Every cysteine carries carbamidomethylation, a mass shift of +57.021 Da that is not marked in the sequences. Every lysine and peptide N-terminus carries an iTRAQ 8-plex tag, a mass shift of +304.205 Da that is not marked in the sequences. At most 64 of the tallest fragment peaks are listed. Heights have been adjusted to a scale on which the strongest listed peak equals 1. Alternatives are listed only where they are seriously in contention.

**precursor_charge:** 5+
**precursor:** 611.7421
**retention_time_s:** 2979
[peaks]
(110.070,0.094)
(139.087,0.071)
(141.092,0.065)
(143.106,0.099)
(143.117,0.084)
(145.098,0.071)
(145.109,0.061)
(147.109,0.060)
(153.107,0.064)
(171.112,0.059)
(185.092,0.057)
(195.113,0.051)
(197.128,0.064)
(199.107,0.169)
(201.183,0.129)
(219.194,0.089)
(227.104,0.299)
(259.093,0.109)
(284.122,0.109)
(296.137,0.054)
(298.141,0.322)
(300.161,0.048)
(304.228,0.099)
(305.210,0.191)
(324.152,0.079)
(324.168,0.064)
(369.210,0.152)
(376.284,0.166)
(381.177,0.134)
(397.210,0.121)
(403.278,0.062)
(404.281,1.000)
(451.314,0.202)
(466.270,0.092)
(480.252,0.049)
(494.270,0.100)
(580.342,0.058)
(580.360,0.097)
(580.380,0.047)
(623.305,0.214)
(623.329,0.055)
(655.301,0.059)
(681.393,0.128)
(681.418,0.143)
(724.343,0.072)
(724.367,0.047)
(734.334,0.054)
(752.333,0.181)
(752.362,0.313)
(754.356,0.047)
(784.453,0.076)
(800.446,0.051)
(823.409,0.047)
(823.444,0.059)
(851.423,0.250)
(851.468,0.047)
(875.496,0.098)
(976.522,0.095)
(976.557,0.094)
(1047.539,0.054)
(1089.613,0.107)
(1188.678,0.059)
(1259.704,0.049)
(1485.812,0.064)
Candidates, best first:
  VPPEGLEEVLTTPEAVLTGHTEK (almost certain)
Modified residues: only the fixed ones; Molecular formula: C122[13C]14H224N32[15N]2O44; Precursor error: -0.2 ppm; Backbone bonds with an ion: 11 of 22; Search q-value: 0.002; Organism: Felis catus; Precursor neutral mass: 3053.674 Da; Residues the ladder does not order: P2-G5, L6-T12, P13-E14, G19-H20
Fragment ions: 110.070 is imm H; 284.122 is PEG internal; 305.210 is cleaved tag; 324.152 is PPE internal; 376.284 is a1; 381.177 is PPEG internal; 404.281 is b1; 451.314 is y1; 480.252 is y6-NH3 2+; 580.360 is y2; 580.380 is b3-H2O; 681.418 is y3; 784.453 is b5; 800.446 is y4-H2O; 875.496 is y5; 976.522 is y6; 1089.613 is y7; 1188.678 is y8; 1259.704 is y9; 1485.812 is y11

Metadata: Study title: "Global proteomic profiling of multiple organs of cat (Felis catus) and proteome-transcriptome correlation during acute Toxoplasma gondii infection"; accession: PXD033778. The origin of the sample is Felis catus. enzyme=trypsin. Spectrometer: TripleTOF 5600.